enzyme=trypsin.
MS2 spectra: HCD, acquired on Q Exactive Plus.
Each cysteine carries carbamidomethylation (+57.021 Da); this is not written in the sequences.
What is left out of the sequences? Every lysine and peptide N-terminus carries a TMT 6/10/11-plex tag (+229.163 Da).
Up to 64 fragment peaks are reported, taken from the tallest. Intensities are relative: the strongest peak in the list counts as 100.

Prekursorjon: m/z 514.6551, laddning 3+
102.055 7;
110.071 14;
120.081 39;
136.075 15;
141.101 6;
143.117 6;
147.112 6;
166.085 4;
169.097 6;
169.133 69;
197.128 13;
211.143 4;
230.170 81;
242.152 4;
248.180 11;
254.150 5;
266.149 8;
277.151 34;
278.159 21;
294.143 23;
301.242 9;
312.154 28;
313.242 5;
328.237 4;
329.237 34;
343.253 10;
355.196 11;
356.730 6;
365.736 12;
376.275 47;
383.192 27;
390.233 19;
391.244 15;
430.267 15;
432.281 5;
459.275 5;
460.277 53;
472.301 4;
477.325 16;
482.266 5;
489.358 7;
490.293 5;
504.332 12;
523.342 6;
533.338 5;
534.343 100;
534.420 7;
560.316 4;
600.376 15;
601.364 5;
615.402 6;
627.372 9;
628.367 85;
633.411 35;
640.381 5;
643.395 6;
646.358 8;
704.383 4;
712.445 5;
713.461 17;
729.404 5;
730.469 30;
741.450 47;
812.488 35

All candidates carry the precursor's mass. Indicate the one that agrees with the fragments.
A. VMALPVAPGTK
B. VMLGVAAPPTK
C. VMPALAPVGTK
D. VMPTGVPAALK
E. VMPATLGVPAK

C fits best.

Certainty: secure
Marked peaks:
y3: 534.343
b4: 628.367
whole tag: 230.170
internal PV-CO: 169.133
b2: 460.277
b5: 741.450
y1: 376.275
b6: 812.488
y4: 633.411
b1: 329.237
y5: 730.469
a5: 713.461
y2: 477.325
a4: 600.376
internal PV: 197.128
y5(2+): 365.736
internal PVGT: 355.196
a1: 301.242
internal PA-CO: 141.101
y4-H2O: 615.402
internal PA: 169.097
y5-H2O(2+): 356.730
internal PVG: 254.150
a2: 432.281